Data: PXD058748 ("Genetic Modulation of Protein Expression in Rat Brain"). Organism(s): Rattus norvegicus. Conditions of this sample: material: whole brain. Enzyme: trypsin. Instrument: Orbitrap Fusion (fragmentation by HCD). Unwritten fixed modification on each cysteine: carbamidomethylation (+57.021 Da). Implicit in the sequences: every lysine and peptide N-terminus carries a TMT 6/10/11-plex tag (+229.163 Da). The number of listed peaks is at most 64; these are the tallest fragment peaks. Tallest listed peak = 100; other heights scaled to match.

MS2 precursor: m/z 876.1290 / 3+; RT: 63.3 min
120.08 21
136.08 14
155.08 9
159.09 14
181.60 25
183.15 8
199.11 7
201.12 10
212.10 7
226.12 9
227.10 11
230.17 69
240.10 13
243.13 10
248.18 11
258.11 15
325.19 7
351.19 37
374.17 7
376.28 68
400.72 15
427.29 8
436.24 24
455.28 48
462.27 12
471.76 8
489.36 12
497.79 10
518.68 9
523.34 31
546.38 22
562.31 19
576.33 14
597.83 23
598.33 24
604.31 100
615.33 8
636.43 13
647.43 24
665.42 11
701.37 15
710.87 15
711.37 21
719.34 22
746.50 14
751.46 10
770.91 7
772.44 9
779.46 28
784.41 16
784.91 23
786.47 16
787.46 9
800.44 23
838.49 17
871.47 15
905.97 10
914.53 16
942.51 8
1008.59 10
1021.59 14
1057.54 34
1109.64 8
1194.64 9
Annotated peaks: y1 376.28 | y2 523.34 | y3 636.43 | y4 751.46 | y5 838.49 | y7 1008.59 | y8 1109.64 | b4 604.31 | b5 701.37 | b6 800.44 | b7 871.47 | b8 942.51 | b9 1057.54 | a6 772.44 | int. AAD 258.11 | imm(F) 120.08 | whole tag 230.17
Suggested sequence: TSADPVAADLEM[+15.9949]ATGLSDIFK
Est. probability: 0.99
Alternatives: none close
Monoisotopic mass: 2625.3613 Da
Precursor error: +1.5 ppm
Species: Rattus norvegicus
Order not fixed by the main ion series: T1-D4, L10-A13, G15-L16